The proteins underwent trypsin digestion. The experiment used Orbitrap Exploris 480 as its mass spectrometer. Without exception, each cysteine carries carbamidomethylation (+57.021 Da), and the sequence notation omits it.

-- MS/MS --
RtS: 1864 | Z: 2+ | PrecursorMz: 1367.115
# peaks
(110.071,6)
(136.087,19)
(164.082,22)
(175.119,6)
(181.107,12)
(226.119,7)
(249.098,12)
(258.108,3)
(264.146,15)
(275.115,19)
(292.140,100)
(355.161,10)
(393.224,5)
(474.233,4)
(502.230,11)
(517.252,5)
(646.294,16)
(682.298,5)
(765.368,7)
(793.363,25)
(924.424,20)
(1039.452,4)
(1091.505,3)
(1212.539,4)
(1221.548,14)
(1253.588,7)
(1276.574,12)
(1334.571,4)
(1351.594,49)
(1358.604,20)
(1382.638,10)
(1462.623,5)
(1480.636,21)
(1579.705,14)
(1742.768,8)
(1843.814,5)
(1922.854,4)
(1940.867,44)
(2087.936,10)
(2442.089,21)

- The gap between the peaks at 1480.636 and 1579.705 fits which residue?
  The residue mass of valine (V) is 99.068, which matches the gap of 99.069.

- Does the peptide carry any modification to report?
  Yes, as follows: an acetaldehyde adduct on the N-terminus.

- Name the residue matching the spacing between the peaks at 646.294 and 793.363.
  A residue mass of 147.068, that of phenylalanine (F), matches the observed gap of 147.069.

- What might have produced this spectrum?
  #1 [Delta:H(2)C(2)]-HQPQEFPTYVEPTNDEICEAFR (good)

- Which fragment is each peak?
  110.07  immonium H
136.09  a1
164.08  b1
175.12  y1
226.12  int. QP
258.11  int. QE
264.15  a2
275.12  b2-NH3
292.14  b2
355.16  int. PQE
393.22  y3
502.23  int. PQEF
517.25  b4
646.29  b5
682.30  y5
765.37  a6
793.36  b6
924.42  y7
1039.45  y8
1212.54  y20-H2O 2+
1221.55  y20 2+
1253.59  b10
1276.57  y21-H2O 2+
1334.57  y11-NH3
1351.59  y11
1358.60  p-NH3 2+
1382.64  b11
1462.62  y12-H2O
1480.64  y12
1579.71  y13
1742.77  y14
1843.81  y15
1922.85  y16-H2O
1940.87  y16
2087.94  y17
2442.09  y20

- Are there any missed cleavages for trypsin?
  No.

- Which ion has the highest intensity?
  Ion: b2. m/z: 292.140. Corresponds to the first 2 residues (HQ), charge 1+.